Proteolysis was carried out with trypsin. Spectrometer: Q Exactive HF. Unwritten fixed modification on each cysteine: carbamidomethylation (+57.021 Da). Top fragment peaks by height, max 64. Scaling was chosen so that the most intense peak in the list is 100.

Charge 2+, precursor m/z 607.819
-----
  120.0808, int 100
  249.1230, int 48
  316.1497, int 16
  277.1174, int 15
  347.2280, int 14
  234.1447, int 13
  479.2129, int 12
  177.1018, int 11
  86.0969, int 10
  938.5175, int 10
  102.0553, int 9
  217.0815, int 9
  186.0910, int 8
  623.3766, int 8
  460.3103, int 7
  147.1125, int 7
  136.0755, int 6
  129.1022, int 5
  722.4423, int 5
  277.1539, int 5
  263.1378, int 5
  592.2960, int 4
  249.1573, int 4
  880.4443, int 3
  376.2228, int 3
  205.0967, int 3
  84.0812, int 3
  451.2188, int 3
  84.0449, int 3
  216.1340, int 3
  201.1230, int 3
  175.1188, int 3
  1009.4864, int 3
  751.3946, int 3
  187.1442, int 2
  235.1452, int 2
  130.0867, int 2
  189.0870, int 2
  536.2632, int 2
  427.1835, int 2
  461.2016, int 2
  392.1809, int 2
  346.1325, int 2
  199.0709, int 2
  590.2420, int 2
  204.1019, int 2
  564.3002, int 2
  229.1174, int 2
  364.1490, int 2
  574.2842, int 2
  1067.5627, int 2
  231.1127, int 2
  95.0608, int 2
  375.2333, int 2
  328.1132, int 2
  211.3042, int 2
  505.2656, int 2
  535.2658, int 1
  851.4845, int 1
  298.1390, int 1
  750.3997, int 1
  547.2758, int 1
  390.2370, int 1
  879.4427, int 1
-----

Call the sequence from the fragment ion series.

Precursor m/z = 607.819, charge = 2+, neutral mass = 1213.623 Da.

y ladder from the C-terminus, baseline water + proton = 19.018:
y1 147.1125: +128.0947 = K
y2 234.1447: +87.0322 = S
y3 347.2280: +113.0833 = L/I
y4 460.3103: +113.0823 = L/I
y5 623.3766: +163.0663 = Y
y6 722.4423: +99.0657 = V
y7 851.4845: +129.0422 = E
y8 938.5175: +87.0330 = S
y9 1067.5627: +129.0452 = E
MH+ - last y ion: 147.07 = F

b series from the N-terminal end, starting value H+ (1.007):
b2 277.1174: +276.1101 = a gap that could be E + F
b3 364.1490: +87.0316 = S

Peptide match FESEVYILSK; calc. mass 1213.623 Da. Caveat: nothing in these steps tells L from I.

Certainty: 0.99
Assigned peaks: 120.0808 (immonium F), 249.1230 (a2), 316.1497 (internal SEV), 277.1174 (b2), 347.2280 (y3), 234.1447 (y2), 479.2129 (internal SEVY), 86.0969 (immonium L/I), 938.5175 (y8), 102.0553 (immonium E), 217.0815 (internal ES), 623.3766 (y5), 460.3103 (y4), 147.1125 (y1), 136.0755 (immonium Y), 129.1022 (y1-H2O), 722.4423 (y6), 277.1539 (internal YI), 263.1378 (internal VY), 249.1573 (internal YI-CO), 376.2228 (internal VYI), 84.0812 (immonium K-NH3), 84.0449 (immonium E-H2O), 216.1340 (y2-H2O), 201.1230 (internal LS), 235.1452 (internal VY-CO), 130.0867 (y1-NH3), 189.0870 (internal ES-CO), 392.1809 (internal EVY), 199.0709 (internal ES-H2O), 229.1174 (internal EV), 364.1490 (b3), 1067.5627 (y9), 505.2656 (internal EVYI), 851.4845 (y7), 298.1390 (internal SEV-H2O), 390.2370 (internal YIL)